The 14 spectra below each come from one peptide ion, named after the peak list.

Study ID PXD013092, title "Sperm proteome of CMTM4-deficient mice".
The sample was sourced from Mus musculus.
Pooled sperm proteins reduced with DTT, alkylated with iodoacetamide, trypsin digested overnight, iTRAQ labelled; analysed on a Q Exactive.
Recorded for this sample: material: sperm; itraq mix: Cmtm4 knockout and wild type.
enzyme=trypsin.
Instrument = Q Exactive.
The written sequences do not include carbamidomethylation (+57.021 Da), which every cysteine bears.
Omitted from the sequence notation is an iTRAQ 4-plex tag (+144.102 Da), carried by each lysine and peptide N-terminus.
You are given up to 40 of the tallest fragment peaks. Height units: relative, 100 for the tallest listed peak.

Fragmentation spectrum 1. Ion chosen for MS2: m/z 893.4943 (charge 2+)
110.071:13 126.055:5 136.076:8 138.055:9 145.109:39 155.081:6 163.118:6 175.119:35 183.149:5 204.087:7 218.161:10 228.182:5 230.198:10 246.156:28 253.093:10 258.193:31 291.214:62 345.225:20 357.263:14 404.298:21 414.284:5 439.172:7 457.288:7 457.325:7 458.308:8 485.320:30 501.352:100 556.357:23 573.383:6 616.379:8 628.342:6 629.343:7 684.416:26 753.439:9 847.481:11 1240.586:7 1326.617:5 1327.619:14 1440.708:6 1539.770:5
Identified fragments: 291.214 -> y1 +K, 404.298 -> y2 +I, 501.352 -> y3 +P, 616.379 -> y4 +D, 753.439 -> y5 +H, 258.193 -> b1 +L, 357.263 -> b2 +V, 485.320 -> b3 +Q, 556.357 -> b4 +A, 684.416 -> b5 +Q, 847.481 -> b6 +Y, 230.198 -> a1, 457.325 -> a3, 253.093 -> internal HD, 439.172 -> internal WHD, 110.071 -> H immonium, 136.076 -> Y immonium, 145.109 -> whole tag
Putative peptide: LVQAQYWHDPIK
Match confidence: firm
Calculated mass: 1784.9817 Da; Share of listed intensity explained: 67%; Backbone bonds with an ion: 11 of 11; From protein: Palmitoyl-protein thioesterase 1 (Ppt1, O88531); Protein positions: 180-191; Neutral mass: 1784.974 Da; Order not fixed by the main ion series: none

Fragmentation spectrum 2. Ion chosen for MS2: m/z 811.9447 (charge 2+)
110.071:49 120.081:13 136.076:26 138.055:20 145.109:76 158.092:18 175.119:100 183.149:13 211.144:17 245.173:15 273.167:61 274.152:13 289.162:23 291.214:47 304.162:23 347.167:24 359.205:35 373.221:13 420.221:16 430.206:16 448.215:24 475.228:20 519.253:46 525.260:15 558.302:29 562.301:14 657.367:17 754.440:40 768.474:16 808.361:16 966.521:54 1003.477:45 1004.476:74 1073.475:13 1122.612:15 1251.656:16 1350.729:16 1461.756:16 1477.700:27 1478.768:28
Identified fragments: 175.119 -> y1 +R, 754.440 -> y6, 966.521 -> y8 +PD, 1122.612 -> y10 +GV, 1251.656 -> y11 +E, 1350.729 -> y12 +V, 273.167 -> b1 +Q, 558.302 -> b4 +VEG, 657.367 -> b5 +V, 158.092 -> y1-NH3, 525.260 -> y4-NH3, 245.173 -> a1, 562.301 -> internal PDLVH, 110.071 -> H immonium, 145.109 -> whole tag
Putative peptide: QVEGVPDLVHVMR
Match confidence: firm
Calculated mass: 1621.8732 Da; Share of listed intensity explained: 46%; Backbone bonds with an ion: 7 of 12; From protein: Protein phosphatase 1A (Ppm1a, P49443); Protein positions: 323-335; Neutral mass: 1621.875 Da; Order not fixed by the main ion series: P6-D7, L8-M12

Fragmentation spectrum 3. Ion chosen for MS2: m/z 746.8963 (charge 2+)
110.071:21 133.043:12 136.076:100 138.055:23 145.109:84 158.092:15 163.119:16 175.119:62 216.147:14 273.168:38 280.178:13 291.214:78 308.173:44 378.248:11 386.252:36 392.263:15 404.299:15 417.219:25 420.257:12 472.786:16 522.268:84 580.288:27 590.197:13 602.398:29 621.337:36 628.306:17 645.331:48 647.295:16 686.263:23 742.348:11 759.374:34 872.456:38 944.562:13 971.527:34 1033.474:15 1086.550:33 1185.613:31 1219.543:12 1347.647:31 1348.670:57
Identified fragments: 175.119 -> y1 +R, 645.331 -> y6, 759.374 -> y7 +N, 872.456 -> y8 +L, 971.527 -> y9 +V, 1086.550 -> y10 +D, 1185.613 -> y11 +V, 308.173 -> b1 +Y, 522.268 -> b3 +VD, 621.337 -> b4 +V, 158.092 -> y1-NH3, 628.306 -> y6-NH3, 742.348 -> y7-NH3, 280.178 -> a1, 136.076 -> Y immonium, 145.109 -> whole tag
Putative peptide: YVDVLNPSGTQR
Match confidence: firm
Calculated mass: 1491.7803 Da; Share of listed intensity explained: 55%; Backbone bonds with an ion: 7 of 11; From protein: Protein transport protein Sec16A (Sec16a, E9QAT4); Protein positions: 2213-2224; Neutral mass: 1491.778 Da; Order not fixed by the main ion series: P7-Q11

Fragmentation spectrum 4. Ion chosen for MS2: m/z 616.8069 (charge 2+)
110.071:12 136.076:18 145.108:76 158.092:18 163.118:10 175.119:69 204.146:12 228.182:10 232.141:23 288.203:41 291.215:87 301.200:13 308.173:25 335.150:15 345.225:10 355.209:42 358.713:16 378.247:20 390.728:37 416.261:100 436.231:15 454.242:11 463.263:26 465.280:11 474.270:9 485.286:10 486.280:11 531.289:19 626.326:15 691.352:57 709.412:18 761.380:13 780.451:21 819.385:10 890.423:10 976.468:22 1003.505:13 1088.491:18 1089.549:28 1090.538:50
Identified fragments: 291.215 -> y1 +K, 378.247 -> y2 +S, 465.280 -> y3 +S, 145.108 -> whole tag
Putative peptide: MEESFSSK
Match confidence: good
Calculated mass: 1231.5998 Da; Share of listed intensity explained: 19%; Backbone bonds with an ion: 3 of 7; From protein: Lamina-associated polypeptide 2, isoforms beta/delta/epsilon/gamma (Tmpo, Q61029); Protein positions: 381-388; Neutral mass: 1231.599 Da; Order not fixed by the main ion series: M1-F5

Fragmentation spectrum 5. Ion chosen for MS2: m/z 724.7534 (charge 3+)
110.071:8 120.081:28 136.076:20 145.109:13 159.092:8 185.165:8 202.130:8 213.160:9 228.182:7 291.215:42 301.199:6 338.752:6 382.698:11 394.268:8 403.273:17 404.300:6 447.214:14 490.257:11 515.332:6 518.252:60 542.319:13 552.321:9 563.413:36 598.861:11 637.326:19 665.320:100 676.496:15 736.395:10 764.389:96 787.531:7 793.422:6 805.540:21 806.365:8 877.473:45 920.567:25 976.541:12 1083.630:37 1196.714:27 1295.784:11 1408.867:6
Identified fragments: 291.215 -> y1 +K, 563.413 -> y2 +K, 676.496 -> y3 +I, 338.752 -> y3++, 805.540 -> y4 +E, 403.273 -> y4++, 920.567 -> y5 +D, 1083.630 -> y6 +Y, 542.319 -> y6++, 1196.714 -> y7 +L, 598.861 -> y7++, 1295.784 -> y8 +V, 1408.867 -> y9 +L, 202.130 -> b1 +G, 447.214 -> b4 +MGG, 518.252 -> b5 +A, 665.320 -> b6 +F, 764.389 -> b7 +V, 877.473 -> b8 +L, 976.541 -> b9 +V, 787.531 -> y4-H2O, 394.268 -> y4-H2O++, 490.257 -> a5, 637.326 -> a6, 736.395 -> a7, 185.165 -> internal VL-CO, 213.160 -> internal VL, 515.332 -> internal EIK, 120.081 -> F immonium, 136.076 -> Y immonium, 145.109 -> whole tag
Putative peptide: GMGGAFVLVLYDEIKK
Match confidence: firm
Calculated mass: 2171.2390 Da; Share of listed intensity explained: 91%; Backbone bonds with an ion: 13 of 15; Neutral mass: 2171.238 Da; Order not fixed by the main ion series: M2-G4

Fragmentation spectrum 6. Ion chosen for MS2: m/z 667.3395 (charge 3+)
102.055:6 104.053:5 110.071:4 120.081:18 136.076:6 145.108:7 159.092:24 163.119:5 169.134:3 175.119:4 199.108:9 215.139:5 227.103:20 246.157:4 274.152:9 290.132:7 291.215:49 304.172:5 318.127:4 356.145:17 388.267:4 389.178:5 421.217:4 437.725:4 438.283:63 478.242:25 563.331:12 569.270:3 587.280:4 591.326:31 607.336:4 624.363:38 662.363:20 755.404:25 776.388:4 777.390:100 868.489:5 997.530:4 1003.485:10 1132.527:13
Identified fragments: 291.215 -> y1 +K, 438.283 -> y2 +F, 624.363 -> y3 +W, 755.404 -> y4 +M, 868.489 -> y5 +I, 997.530 -> y6 +E, 274.152 -> b1 +E, 421.217 -> b2 +F, 478.242 -> b3 +G, 591.326 -> b4 +I, 662.363 -> b5 +A, 777.390 -> b6 +D, 1003.485 -> b8 +PE, 1132.527 -> b9 +E, 607.336 -> y3-NH3, 304.172 -> y3-NH3++, 246.157 -> a1, 563.331 -> a4, 199.108 -> internal PE-CO, 227.103 -> internal PE, 290.132 -> internal MW-CO, 318.127 -> internal MW, 356.145 -> internal PEE, 102.055 -> E immonium, 104.053 -> M immonium, 120.081 -> F immonium, 159.092 -> W immonium, 145.108 -> whole tag
Putative peptide: EFGIADPEEIMWFK
Match confidence: firm
Calculated mass: 1999.0005 Da; Share of listed intensity explained: 91%; Backbone bonds with an ion: 12 of 13; Neutral mass: 1998.997 Da; Order not fixed by the main ion series: P7-E8

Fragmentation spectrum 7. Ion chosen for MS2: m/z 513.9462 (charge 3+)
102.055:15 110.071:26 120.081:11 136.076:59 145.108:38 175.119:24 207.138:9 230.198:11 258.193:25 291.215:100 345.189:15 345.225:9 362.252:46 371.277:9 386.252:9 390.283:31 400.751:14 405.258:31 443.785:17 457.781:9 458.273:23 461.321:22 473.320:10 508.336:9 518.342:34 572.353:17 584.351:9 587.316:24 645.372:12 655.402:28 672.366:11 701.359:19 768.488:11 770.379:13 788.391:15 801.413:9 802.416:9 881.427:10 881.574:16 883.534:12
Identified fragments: 291.215 -> y1 +K, 362.252 -> y2 +A, 461.321 -> y3 +V, 345.189 -> b2 +EA, 458.273 -> b3 +I, 587.316 -> b4 +E, 701.359 -> b5 +N, 788.391 -> b6 +S, 345.225 -> y2-NH3, 572.353 -> y4-NH3, 770.379 -> b6-H2O, 102.055 -> E immonium, 136.076 -> Y immonium, 145.108 -> whole tag
Putative peptide: EAIENSYQVAK
Match confidence: firm
Calculated mass: 1538.8184 Da; Share of listed intensity explained: 50%; Backbone bonds with an ion: 8 of 10; From protein: Carnitine O-palmitoyltransferase 1, muscle isoform (Cpt1b, Q924X2); Protein positions: 528-538; Neutral mass: 1538.817 Da; Order not fixed by the main ion series: E1-A2, Y7-Q8

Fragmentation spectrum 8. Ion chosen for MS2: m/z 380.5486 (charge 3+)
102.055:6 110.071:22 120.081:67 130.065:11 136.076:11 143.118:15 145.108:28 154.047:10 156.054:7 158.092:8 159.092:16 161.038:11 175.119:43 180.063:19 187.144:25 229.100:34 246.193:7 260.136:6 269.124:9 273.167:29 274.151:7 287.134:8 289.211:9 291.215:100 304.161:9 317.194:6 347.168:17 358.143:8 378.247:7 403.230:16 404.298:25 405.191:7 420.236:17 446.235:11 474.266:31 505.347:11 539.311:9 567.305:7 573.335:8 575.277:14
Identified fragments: 175.119 -> y1 +R, 304.161 -> y2 +E, 403.230 -> y3 +V, 474.266 -> y4 +A, 573.335 -> y5 +V, 273.167 -> b1 +Q, 420.236 -> b2 +F, 567.305 -> b3 +F, 158.092 -> y1-NH3, 287.134 -> y2-NH3, 539.311 -> a3, 102.055 -> E immonium, 120.081 -> F immonium, 145.108 -> whole tag
Putative peptide: QFFVAVER
Match confidence: firm
Calculated mass: 1138.6257 Da; Share of listed intensity explained: 40%; Backbone bonds with an ion: 7 of 7; Neutral mass: 1138.624 Da; Order not fixed by the main ion series: none

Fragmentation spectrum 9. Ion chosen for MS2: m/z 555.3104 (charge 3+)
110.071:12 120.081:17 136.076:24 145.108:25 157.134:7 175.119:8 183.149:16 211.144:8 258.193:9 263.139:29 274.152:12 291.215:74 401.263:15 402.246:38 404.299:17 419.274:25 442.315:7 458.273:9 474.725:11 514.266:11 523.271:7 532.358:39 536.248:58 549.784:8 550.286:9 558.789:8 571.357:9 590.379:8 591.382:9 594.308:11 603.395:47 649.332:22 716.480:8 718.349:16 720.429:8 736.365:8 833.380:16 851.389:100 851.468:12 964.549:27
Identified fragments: 291.215 -> y1 +K, 419.274 -> y2 +Q, 532.358 -> y3 +L, 603.395 -> y4 +A, 716.480 -> y5 +L, 274.152 -> b1 +E, 536.248 -> b3 +FD, 649.332 -> b4 +L, 736.365 -> b5 +S, 851.389 -> b6 +D, 401.263 -> y2-H2O, 402.246 -> y2-NH3, 718.349 -> b5-H2O, 833.380 -> b6-H2O, 183.149 -> internal PL-CO, 211.144 -> internal PL, 120.081 -> F immonium, 145.108 -> whole tag
Putative peptide: EFDLSDPLALQK
Match confidence: firm
Calculated mass: 1662.9072 Da; Share of listed intensity explained: 68%; Backbone bonds with an ion: 10 of 11; From protein: RIB43A-like with coiled-coils protein 2 (Ribc2, Q9D4Q1); Protein positions: 109-120; Neutral mass: 1662.909 Da; Order not fixed by the main ion series: F2-D3

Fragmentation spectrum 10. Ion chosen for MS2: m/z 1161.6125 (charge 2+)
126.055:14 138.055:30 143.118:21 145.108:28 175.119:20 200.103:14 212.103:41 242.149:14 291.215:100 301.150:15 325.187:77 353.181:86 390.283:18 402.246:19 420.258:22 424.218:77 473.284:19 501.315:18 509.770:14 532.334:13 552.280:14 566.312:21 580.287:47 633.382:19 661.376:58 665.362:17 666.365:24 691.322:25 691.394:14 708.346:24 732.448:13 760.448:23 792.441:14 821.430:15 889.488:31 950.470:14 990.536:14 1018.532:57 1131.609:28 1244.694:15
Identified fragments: 291.215 -> y1 +K, 420.258 -> y2 +E, 580.287 -> y3 +C, 708.346 -> y4 +Q, 821.430 -> y5 +I, 950.470 -> y6 +E, 532.334 -> b2 +DK, 661.376 -> b3 +E, 760.448 -> b4 +V, 889.488 -> b5 +E, 1018.532 -> b6 +E, 1131.609 -> b7 +L, 566.312 -> b7++, 1244.694 -> b8 +L, 402.246 -> y2-H2O, 691.322 -> y4-NH3, 633.382 -> a3, 732.448 -> a4, 990.536 -> a6, 242.149 -> internal LQ, 501.315 -> internal KEV, 145.108 -> whole tag
Putative peptide: DKEVEELLQEIQCEK
Match confidence: firm
Calculated mass: 2321.2150 Da; Share of listed intensity explained: 54%; Backbone bonds with an ion: 13 of 14; Neutral mass: 2321.210 Da; Order not fixed by the main ion series: D1-K2

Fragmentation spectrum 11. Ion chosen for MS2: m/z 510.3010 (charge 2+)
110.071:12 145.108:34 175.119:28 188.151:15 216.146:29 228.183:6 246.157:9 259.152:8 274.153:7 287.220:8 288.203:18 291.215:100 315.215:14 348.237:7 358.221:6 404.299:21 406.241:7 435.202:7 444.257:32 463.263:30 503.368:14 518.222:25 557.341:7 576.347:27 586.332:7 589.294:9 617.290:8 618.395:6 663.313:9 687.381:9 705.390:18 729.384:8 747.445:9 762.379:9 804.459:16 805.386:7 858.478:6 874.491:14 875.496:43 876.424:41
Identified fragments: 291.215 -> y1 +K, 406.241 -> y2 +D, 463.263 -> y3 +G, 576.347 -> y4 +L, 705.390 -> y5 +E, 804.459 -> y6 +V, 216.146 -> b1 +A, 315.215 -> b2 +V, 444.257 -> b3 +E, 557.341 -> b4 +L, 729.384 -> b6 +GD, 687.381 -> y5-H2O, 188.151 -> a1, 287.220 -> a2, 145.108 -> whole tag
Putative peptide: AVELGDK
Match confidence: firm
Calculated mass: 1018.5902 Da; Share of listed intensity explained: 51%; Backbone bonds with an ion: 6 of 6; From protein: Ubiquitin carboxyl-terminal hydrolase 7 (Usp7, Q6A4J8); Protein positions: 929-935; Neutral mass: 1018.587 Da; Order not fixed by the main ion series: none

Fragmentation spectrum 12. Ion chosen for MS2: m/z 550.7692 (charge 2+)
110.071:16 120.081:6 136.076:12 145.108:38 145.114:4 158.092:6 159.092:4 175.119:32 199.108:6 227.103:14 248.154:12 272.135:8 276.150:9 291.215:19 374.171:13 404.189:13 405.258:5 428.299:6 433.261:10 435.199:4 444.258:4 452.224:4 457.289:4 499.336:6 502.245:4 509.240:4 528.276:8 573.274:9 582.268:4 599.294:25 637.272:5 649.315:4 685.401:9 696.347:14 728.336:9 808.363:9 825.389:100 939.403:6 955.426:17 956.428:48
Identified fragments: 175.119 -> y1 +R, 452.224 -> y3 +YN, 599.294 -> y4 +F, 728.336 -> y5 +E, 825.389 -> y6 +P, 276.150 -> b1 +M, 502.245 -> b3 +PE, 649.315 -> b4 +F, 158.092 -> y1-NH3, 272.135 -> y2-NH3, 435.199 -> y3-NH3, 582.268 -> y4-NH3, 808.363 -> y6-NH3, 404.189 -> y6-H2O++, 248.154 -> a1, 199.108 -> internal PE-CO, 227.103 -> internal PE, 374.171 -> internal PEF, 120.081 -> F immonium, 136.076 -> Y immonium, 145.108 -> whole tag
Putative peptide: MPEFYNR
Match confidence: firm
Calculated mass: 1099.5243 Da; Share of listed intensity explained: 63%; Backbone bonds with an ion: 5 of 6; From protein: Argininosuccinate synthase (Ass1, P16460); Protein positions: 147-153; Neutral mass: 1099.524 Da; Order not fixed by the main ion series: Y5-N6

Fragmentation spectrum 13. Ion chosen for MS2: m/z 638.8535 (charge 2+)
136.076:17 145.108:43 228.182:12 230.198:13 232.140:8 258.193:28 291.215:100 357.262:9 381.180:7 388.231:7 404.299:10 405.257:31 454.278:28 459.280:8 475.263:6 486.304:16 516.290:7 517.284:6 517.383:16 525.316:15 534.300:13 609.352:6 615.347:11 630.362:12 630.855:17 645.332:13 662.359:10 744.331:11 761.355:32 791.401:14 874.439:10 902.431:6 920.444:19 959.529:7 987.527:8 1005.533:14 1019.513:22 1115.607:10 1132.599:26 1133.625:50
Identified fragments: 291.215 -> y1 +K, 405.257 -> y2 +N, 534.300 -> y3 +E, 662.359 -> y4 +Q, 791.401 -> y5 +E, 920.444 -> y6 +E, 1019.513 -> y7 +V, 258.193 -> b1 +L, 357.262 -> b2 +V, 486.304 -> b3 +E, 615.347 -> b4 +E, 388.231 -> y2-NH3, 516.290 -> y3-H2O, 645.332 -> y4-NH3, 902.431 -> y6-H2O, 230.198 -> a1, 145.108 -> whole tag
Putative peptide: LVEEQENK
Match confidence: firm
Calculated mass: 1275.6914 Da; Share of listed intensity explained: 52%; Backbone bonds with an ion: 7 of 7; From protein: F-actin-capping protein subunit alpha-3 (Capza3, P70190); Protein positions: 228-235; Neutral mass: 1275.692 Da; Order not fixed by the main ion series: none

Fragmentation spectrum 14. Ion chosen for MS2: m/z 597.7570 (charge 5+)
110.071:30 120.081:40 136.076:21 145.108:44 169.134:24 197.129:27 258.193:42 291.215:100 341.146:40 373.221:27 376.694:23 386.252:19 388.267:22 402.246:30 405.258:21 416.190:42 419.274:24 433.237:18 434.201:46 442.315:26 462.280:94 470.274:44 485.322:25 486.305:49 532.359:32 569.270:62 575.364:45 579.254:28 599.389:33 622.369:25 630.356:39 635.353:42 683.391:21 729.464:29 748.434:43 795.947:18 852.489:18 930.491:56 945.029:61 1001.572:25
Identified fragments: 291.215 -> y1 +K, 405.258 -> y2 +N, 462.280 -> y3 +G, 575.364 -> y4 +L, 376.694 -> b5++, 433.237 -> b6++ +L, 683.391 -> b9++ +LDK, 795.947 -> b11++ +PQ, 852.489 -> b12++ +L, 945.029 -> b14++ +QG, 630.356 -> b14+++, 1001.572 -> b15++ +I, 110.071 -> H immonium, 145.108 -> whole tag
Putative peptide: NELHNLLDKPQLQGIPVLVLGNK
Match confidence: firm
Calculated mass: 2983.7548 Da; Share of listed intensity explained: 38%; Backbone bonds with an ion: 11 of 22; Neutral mass: 2983.749 Da; Order not fixed by the main ion series: N1-N5, L7-K9, P10-Q11, Q13-G14, P16-V19